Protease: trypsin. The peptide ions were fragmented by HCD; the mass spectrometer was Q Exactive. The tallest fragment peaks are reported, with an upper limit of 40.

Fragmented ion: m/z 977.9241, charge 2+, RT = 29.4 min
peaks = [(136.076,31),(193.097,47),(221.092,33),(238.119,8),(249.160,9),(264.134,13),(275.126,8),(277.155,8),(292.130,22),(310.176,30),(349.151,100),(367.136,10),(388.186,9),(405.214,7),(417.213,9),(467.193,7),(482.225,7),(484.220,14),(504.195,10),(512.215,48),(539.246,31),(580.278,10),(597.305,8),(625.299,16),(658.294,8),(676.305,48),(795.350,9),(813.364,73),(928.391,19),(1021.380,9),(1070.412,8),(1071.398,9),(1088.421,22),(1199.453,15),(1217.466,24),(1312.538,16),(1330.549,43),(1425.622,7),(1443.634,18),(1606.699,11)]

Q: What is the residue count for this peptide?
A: 16 residues in total.

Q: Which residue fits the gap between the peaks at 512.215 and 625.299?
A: Spacing 113.084 -> leucine or isoleucine (L/I), residue mass 113.084.

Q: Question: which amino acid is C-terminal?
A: Residue: lysine (K).

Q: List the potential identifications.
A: GYQYILEC(cam)DHHGGDYK (0.99)

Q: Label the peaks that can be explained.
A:
b3	349.151
y7	813.364
y6	676.305
b4	512.215
a2	193.097
y11	1330.549
b2	221.092
y5	539.246
Y immonium	136.076
y2	310.176
y10	1217.466
int YQ	292.130
y9	1088.421
y8	928.391
y12	1443.634
b5	625.299
y11-18	1312.538
y10-18	1199.453
a4	484.220
int YQ-28	264.134
y13	1606.699
int HGGD	367.136
y7-18	795.350
y9-17	1071.398
int YI-28	249.160
a5	597.305
y6-18	658.294
y9-18	1070.412
int YI	277.155
int HH	275.126
y12-18	1425.622
y4	482.225
int QYI	405.214

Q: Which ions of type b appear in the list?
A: b2, b3, b4 and b5.